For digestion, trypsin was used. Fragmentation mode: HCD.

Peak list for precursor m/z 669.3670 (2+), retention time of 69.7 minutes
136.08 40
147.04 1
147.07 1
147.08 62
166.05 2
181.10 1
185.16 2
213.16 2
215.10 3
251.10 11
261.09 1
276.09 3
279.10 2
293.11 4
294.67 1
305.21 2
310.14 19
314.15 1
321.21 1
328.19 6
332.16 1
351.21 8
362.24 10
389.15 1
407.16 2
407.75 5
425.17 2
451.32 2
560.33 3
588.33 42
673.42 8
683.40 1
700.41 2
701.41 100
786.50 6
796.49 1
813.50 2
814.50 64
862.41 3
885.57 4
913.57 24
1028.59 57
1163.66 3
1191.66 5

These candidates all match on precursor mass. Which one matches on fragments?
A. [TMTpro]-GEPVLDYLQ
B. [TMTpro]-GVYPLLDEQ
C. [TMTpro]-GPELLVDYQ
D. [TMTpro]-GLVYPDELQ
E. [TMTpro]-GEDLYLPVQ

Answer: C ([TMTpro]-GPELLVDYQ). Matches (b and y ions) = 4 for A, 3 for B, 10 for C, 3 for D and 3 for E.

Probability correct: 0.99
Peak identities:
136.08 immonium Y
147.08 y1
185.16 int. LV-CO
213.16 int. LV
215.10 int. VD
251.10 int. DY-CO
279.10 int. DY
293.11 y2-NH3
305.21 tag ion
310.14 y2
328.19 int. LVD
362.24 b1
407.16 y3-H2O
425.17 y3
560.33 a3
588.33 b3
673.42 a4
683.40 b4-H2O
701.41 b4
786.50 a5
796.49 b5-H2O
814.50 b5
885.57 a6
913.57 b6
1028.59 b7
1163.66 a8
1191.66 b8